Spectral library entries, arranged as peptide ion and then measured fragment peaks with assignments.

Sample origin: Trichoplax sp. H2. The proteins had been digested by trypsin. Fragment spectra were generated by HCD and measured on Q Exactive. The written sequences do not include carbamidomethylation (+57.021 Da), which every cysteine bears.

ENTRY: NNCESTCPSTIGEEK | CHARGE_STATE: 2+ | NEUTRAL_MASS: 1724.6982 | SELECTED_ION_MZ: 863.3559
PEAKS
133.042=13.26 "immonium C(cam)"
161.053=11.29
169.849=11.65
184.071=13.44
212.067=18.36 "b2-NH3"
229.093=53.81 "b2"
258.141=11.67 "y2-H2O"
276.156=15.06 "y2"
280.103=12.77
281.089=12.04
290.080=22.99 "internal CE"
372.099=12.30 "b3-NH3"
389.123=22.72 "b3"
462.218=76.95 "y4"
575.304=14.99 "y5"
599.057=11.43
606.043=11.64
860.428=100.00 "y8"
894.598=12.23
992.293=12.96
1020.460=25.98 "y9"
1121.512=15.33 "y10"
1208.540=39.60 "y11"
1238.739=13.27
1318.559=16.58
1337.568=16.35 "y12"
Posterior probability: 99%

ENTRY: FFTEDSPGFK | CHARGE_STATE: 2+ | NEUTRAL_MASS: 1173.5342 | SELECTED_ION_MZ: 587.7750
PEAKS
84.045=11.16 "immonium E-H2O"
84.081=6.39 "immonium K-NH3"
86.097=92.58
88.039=2.75 "immonium D"
96.480=2.56
96.753=10.03
96.760=5.67
98.185=2.58
101.071=3.38
102.055=2.64 "immonium E"
102.086=2.37
110.071=6.44
117.735=2.56
120.081=100.00 "immonium F"
129.102=22.03 "y1-H2O"
130.086=4.09 "y1-NH3"
136.076=15.50
137.761=2.53
143.118=3.75
147.112=19.03 "y1"
157.060=3.35
169.133=6.06
171.076=2.78
171.112=3.08
173.129=2.69
175.119=3.47
176.514=2.44
177.031=2.45
178.134=2.70
183.113=6.01
185.128=4.45
187.144=2.56
189.086=3.28
197.129=4.42
200.138=2.68
201.123=77.39
213.087=4.02
215.138=3.43
217.081=4.09
229.118=11.77
267.149=41.14 "a2"
295.146=6.00 "b2"
304.158=2.87
358.551=2.84
448.254=12.82 "y4"
535.281=2.89 "y5"
628.859=2.76
650.317=3.39 "y6"
690.340=12.95
741.518=2.67
761.374=11.76
779.355=4.97 "y7"
781.161=3.08
818.212=3.57
830.728=3.17
845.169=3.00
880.405=25.37 "y8"
882.222=3.14
Posterior probability: 99%